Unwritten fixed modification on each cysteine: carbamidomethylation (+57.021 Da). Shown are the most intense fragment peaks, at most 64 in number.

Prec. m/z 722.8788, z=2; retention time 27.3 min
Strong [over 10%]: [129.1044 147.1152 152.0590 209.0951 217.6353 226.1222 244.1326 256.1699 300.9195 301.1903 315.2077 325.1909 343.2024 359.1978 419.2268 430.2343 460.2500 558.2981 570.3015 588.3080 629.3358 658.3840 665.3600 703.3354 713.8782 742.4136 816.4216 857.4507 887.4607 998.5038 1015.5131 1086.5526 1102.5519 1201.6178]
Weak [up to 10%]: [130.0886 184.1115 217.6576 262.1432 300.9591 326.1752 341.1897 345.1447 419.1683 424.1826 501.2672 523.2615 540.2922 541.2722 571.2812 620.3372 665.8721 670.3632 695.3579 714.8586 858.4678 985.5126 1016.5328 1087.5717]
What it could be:
1. DKVSQAIN[Deamidated]QTPDK | very high
Modifications: deamidation on N8
Calculated mass: 1443.7205 Da
Share of listed intensity explained: 83%
Bonds covered: 12 of 12
Protein: Flavocytochrome c (CKN69_03050, A0A5F0MG62)
Protein positions: 338-350
Protein's organism: Carnobacterium divergens
Measured neutral mass: 1443.743 Da
Fragment assignments: 147.1152 (y1), 262.1432 (y2), 359.1978 (y3), 460.2500 (y4), 588.3080 (y5), 703.3354 (y6), 816.4216 (y7), 887.4607 (y8), 1015.5131 (y9), 1102.5519 (y10), 1201.6178 (y11), 665.3600 (y12^2), 244.1326 (b2), 343.2024 (b3), 430.2343 (b4), 558.2981 (b5), 629.3358 (b6), 742.4136 (b7), 857.4507 (b8), 985.5126 (b9), 1086.5526 (b10), 129.1044 (y1-H2O), 130.0886 (y1-NH3), 341.1897 (y3-H2O), 570.3015 (y5-H2O), 571.2812 (y5-NH3), 998.5038 (y9-NH3), 226.1222 (b2-H2O), 325.1909 (b3-H2O), 326.1752 (b3-NH3), 540.2922 (b5-H2O), 541.2722 (b5-NH3), 315.2077 (a3), 713.8782 (precursor-H2O^2), 345.1447 (int(N[Deamidated]QT))

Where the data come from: Recorded for this sample: material: bacterial cells; medium: meat simulation medium; time: exponential growth phase. The peptides come from proteins digested with trypsin. MS instrument: Q Exactive HF-X | fragmentation: HCD.